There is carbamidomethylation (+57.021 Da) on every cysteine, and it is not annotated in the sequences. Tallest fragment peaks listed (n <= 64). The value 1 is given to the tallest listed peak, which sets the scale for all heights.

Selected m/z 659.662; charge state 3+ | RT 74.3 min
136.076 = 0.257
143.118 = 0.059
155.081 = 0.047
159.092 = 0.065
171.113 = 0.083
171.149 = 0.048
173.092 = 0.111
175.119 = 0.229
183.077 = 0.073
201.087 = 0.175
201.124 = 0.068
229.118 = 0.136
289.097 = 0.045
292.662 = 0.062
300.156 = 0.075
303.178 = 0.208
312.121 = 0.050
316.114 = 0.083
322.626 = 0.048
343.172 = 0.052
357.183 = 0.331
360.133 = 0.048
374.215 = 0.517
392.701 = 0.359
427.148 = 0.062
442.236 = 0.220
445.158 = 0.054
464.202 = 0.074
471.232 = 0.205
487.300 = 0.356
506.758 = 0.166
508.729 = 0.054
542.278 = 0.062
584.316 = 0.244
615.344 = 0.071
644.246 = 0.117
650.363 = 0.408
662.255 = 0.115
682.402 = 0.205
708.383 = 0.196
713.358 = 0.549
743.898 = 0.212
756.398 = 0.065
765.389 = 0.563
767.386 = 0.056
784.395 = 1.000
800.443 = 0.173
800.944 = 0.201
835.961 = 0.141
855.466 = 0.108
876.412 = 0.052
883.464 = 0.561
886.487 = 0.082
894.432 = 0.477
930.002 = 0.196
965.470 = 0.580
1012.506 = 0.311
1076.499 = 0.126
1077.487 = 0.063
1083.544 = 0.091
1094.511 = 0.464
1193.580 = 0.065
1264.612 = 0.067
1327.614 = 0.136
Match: RADQIEAVEAEDYLAQR
P(correct): 0.99
PTMs: none
Formula: C83H133N25O31
Bonds covered: 14 of 16
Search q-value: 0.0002
Organism: Pristionchus pacificus
Measured neutral mass: 1975.964 Da
Stretches of unproven order: R1-D3
Explained peaks: 136.08 -> immonium Y | 143.12 -> int. AV-CO | 171.11 -> int. AV | 173.09 -> int. EA-CO | 175.12 -> y1 | 183.08 -> int. EA-H2O | 201.09 -> int. EA | 201.12 -> int. VE-CO | 229.12 -> int. VE | 292.66 -> b5^2 | 300.16 -> int. EAV | 303.18 -> y2 | 316.11 -> int. AED | 343.17 -> b3 | 357.18 -> b6^2 | 374.22 -> y3 | 392.70 -> b7^2 | 442.24 -> b8^2 | 445.16 -> int. EAED | 471.23 -> b4 | 487.30 -> y4 | 506.76 -> b9^2 | 542.28 -> b10^2 | 584.32 -> b5 | 650.36 -> y5 | 713.36 -> b6 | 756.40 -> a7 | 765.39 -> y6 | 784.40 -> b7 | 855.47 -> a8 | 883.46 -> b8 | 894.43 -> y7 | 965.47 -> y8 | 1012.51 -> b9 | 1076.50 -> y9-H2O | 1077.49 -> y9-NH3 | 1083.54 -> b10 | 1094.51 -> y9 | 1193.58 -> y10 | 1264.61 -> y11 | 1327.61 -> b12

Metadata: Organisms in this study: Caenorhabditis briggsae and Pristionchus pacificus. Gravid adult lysate immunoprecipitation; short SDS-PAGE run, in-gel trypsin digestion, StageTip desalting; nano-LC C18 94 min gradient on Q Exactive Plus, top 10 data-dependent acquisition, label-free quantification with MaxQuant. Experimental condition: material: whole animals (gravid adults); genotype: wild type; treatment: IgG control (rabbit IgG); time: adult; extract: immunoprecipitation. For digestion, trypsin was used. The fragmentation method was HCD, and the measurements were made on Q Exactive Plus.